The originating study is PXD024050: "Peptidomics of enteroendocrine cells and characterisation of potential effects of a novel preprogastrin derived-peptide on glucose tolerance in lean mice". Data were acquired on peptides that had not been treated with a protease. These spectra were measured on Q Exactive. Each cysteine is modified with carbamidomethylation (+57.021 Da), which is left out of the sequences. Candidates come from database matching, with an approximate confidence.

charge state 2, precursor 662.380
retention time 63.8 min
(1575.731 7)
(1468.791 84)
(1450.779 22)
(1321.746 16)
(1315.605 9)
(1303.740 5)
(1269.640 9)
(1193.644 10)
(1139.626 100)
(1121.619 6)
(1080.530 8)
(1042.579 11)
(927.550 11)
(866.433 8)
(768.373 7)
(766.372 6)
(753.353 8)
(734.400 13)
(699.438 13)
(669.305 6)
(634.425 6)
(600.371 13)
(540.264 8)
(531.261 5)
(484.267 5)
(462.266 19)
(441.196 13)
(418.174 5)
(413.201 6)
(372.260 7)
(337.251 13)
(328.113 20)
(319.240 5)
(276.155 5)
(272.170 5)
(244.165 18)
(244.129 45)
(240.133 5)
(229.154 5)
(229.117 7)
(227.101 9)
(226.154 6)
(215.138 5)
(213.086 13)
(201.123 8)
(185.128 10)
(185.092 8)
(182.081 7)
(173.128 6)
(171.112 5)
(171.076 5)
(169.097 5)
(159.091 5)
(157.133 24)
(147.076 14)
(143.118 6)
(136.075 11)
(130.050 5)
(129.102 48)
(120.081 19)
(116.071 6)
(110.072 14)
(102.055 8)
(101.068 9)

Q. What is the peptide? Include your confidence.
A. ALPDDLVEVKPK - confident

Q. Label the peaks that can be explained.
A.
  1139.626 y10
  129.102 y1-H2O
  157.133 a2
  328.113 int PDD
  244.165 y2
  441.196 int LPDD
  600.371 y5
  699.438 y6
  927.550 y8
  1042.579 y9
  185.128 b2
  102.055 imm(E)
  540.264 int PDDLV
  372.260 y3
  669.305 int PDDLVE
  1121.619 y10-H2O
  226.154 y2-H2O

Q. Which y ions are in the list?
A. y2, y3, y5, y6, y8, y9 and y10.

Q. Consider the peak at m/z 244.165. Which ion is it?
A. The peak at m/z 244.165 is assigned to y2, which represents the last 2 residues (PK), charge 1+.

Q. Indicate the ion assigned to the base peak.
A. The signal at m/z 1139.626 is annotated y10: the last 10 residues (PDDLVEVKPK), charge 1+.

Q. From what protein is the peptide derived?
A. Plastin-1 (Pls1, Q3V0K9), residues 601 to 612.